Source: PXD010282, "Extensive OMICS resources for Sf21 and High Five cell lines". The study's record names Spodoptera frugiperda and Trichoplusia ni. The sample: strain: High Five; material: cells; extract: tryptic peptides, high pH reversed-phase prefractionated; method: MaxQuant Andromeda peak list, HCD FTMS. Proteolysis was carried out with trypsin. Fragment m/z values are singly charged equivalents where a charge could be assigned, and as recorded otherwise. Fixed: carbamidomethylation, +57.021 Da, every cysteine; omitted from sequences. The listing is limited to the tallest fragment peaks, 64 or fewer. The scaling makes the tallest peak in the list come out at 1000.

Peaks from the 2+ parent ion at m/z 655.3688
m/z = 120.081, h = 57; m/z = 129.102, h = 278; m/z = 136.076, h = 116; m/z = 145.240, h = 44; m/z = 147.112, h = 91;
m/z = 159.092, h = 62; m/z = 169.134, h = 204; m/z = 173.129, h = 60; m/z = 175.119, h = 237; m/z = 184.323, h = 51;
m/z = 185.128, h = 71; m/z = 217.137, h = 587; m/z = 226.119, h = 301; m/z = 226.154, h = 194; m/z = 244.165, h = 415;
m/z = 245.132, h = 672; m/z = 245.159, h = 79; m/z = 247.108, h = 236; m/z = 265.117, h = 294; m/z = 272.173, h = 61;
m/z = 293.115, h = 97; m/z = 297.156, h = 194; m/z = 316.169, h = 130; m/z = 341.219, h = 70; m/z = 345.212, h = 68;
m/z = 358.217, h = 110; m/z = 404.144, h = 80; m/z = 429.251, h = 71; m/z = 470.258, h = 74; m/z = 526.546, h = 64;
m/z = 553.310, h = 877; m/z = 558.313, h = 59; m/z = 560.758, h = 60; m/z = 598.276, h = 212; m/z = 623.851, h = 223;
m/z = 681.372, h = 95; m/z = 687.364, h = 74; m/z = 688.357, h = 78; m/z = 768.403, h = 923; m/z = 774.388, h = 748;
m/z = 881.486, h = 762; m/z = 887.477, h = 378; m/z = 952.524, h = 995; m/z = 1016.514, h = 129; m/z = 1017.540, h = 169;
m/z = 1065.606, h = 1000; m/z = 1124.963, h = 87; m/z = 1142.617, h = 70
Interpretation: IMLALSQPPSPR
Probability correct: 99%
Alternatives: none in contention
Modified residues: none
Monoisotopic mass: 1308.7224 Da
Backbone bonds with an ion: 8 of 11
From protein: choline-phosphate cytidylyltransferase (LOC113507902, A0A7E5X0E6)
Location: 313-324
Precursor neutral mass: 1308.723 Da
Peaks accounted for: 175.119: y1, 185.128: internal LA, 217.137: a2, 226.119: internal QP, 245.132: b2, 272.173: y2, 316.169: internal MLA, 358.217: b3, 429.251: b4, 553.310: y5, 681.372: y6, 768.403: y7, 881.486: y8, 952.524: y9, 1065.606: y10